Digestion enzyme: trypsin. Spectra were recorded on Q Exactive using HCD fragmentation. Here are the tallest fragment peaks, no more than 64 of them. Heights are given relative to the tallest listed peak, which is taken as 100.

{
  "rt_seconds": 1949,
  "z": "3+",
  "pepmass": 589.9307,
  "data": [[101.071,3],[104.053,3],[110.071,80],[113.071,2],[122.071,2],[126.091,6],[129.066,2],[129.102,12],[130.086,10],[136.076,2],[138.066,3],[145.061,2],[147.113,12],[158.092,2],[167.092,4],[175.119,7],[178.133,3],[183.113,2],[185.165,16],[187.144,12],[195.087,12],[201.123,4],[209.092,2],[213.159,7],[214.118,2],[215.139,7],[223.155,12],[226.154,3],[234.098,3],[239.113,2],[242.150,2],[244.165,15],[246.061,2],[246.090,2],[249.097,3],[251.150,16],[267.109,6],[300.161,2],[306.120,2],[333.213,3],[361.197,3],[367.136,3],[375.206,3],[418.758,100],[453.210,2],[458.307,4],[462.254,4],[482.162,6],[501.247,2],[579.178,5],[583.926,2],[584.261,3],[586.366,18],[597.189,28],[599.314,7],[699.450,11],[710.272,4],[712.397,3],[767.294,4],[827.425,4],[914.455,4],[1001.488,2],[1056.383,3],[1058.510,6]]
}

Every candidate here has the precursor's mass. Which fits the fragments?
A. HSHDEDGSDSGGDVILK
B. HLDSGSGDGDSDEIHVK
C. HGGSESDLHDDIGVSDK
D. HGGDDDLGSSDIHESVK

Final answer: D, HGGDDDLGSSDIHESVK.

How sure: 99%
Annotated peaks: 147.11 [y1], 333.21 [y3], 462.25 [y4], 599.31 [y5], 300.16 [y5++], 712.40 [y6], 827.43 [y7], 914.46 [y8], 1001.49 [y9], 501.25 [y9++], 1058.51 [y10], 195.09 [b2], 367.14 [b4], 482.16 [b5], 597.19 [b6], 710.27 [b7], 767.29 [b8], 1056.38 [b11], 129.10 [y1-H2O], 130.09 [y1-NH3], 234.10 [b3-H2O], 579.18 [b6-H2O], 167.09 [a2], 583.93 [p-H2O+++], 145.06 [int. GS], 223.16 [int. IH-CO], 239.11 [int. HE-CO], 249.10 [int. HE-H2O], 251.15 [int. IH], 267.11 [int. HE], 453.21 [int. SDIH], 110.07 [imm(H)], 584.26 [p-H2O+++ M+1]